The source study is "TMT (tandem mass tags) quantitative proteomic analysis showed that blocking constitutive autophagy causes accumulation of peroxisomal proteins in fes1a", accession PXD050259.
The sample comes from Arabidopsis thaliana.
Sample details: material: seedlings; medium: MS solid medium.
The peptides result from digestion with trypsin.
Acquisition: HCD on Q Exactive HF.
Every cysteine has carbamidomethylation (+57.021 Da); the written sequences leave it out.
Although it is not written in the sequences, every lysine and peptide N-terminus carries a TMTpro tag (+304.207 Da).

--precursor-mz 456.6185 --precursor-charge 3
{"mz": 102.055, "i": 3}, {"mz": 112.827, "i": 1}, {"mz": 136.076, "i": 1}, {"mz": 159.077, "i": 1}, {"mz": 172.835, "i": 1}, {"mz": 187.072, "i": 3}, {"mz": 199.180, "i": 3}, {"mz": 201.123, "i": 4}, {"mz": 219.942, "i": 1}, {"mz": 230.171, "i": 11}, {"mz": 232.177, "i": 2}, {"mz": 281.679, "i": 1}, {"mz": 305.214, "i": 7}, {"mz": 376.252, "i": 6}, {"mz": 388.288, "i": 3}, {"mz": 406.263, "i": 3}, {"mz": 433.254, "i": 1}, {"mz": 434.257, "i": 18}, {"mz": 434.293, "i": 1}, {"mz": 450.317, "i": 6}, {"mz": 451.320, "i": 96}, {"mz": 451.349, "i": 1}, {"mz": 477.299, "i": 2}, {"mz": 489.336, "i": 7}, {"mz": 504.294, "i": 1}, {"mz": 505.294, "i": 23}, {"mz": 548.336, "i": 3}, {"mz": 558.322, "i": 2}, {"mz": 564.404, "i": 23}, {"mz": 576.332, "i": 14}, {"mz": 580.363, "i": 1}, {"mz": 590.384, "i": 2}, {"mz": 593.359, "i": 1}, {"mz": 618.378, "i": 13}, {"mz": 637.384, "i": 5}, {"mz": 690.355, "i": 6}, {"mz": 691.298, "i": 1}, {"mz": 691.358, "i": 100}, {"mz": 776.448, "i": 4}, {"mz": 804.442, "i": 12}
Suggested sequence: EAADLIK (0.99)
Calculated mass: 1366.8317 Da
Error: +1.4 ppm
Bonds covered: 6 of 6
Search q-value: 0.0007
Neutral mass: 1366.834 Da
Order not fixed by the main ion series: none
What each peak is:
691.358	b_4
451.320	y_1
505.294	b_2
564.404	y_2
434.257	b_1
576.332	b_3
804.442	b_5
305.214	tag ion
776.448	a_5
102.055	imm(E)
187.072	internal AD
406.263	a_1
548.336	a_3
477.299	a_2
558.322	b_3-H2O
159.077	internal AD-CO
434.293	y_1-NH3